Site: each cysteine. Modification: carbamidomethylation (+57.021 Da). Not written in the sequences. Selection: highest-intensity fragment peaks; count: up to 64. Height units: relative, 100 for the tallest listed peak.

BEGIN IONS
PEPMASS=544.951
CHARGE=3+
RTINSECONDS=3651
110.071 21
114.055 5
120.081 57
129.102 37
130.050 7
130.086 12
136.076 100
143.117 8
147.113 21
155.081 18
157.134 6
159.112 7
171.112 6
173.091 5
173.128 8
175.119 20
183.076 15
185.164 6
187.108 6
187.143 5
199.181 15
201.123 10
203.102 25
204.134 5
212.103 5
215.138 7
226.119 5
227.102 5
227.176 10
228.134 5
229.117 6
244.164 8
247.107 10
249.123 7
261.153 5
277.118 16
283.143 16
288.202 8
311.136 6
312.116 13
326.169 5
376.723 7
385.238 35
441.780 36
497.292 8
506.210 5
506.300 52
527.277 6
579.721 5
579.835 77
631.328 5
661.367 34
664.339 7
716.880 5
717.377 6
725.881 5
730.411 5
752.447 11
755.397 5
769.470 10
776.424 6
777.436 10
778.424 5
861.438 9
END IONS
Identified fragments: 120.081 immonium F; 136.076 immonium Y; 155.081 a2; 175.119 y1; 183.076 b2; 227.102 int. PE; 249.123 int. FE-CO; 277.118 int. FE; 283.143 int. YF-CO; 311.136 int. YF; 312.116 b3; 376.723 y6-NH3++; 385.238 y6++; 441.780 y7++; 497.292 y8-H2O++; 506.300 y8++; 579.835 y9++; 661.367 y10++; 716.880 y11-H2O++; 717.377 y11-NH3++; 725.881 y11++; 752.447 y6-NH3; 769.470 y6
Hits:
1) (pyro)-EAEYFELPELVRR (0.75)

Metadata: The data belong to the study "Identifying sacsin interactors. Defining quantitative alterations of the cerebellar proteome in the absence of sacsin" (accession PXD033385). Species in the dataset: Homo sapiens and Mus musculus. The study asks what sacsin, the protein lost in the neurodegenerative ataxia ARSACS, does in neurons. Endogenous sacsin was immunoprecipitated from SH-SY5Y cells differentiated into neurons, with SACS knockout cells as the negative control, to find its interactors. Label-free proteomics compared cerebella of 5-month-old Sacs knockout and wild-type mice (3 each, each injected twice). Recorded for this sample: strain: C57BL/6; material: cerebellum; genotype: Sacs knockout; extract: whole tissue lysate (8 M urea); method: Orbitrap Exploris 480. The digest was prepared with trypsin. Fragmentation used: HCD.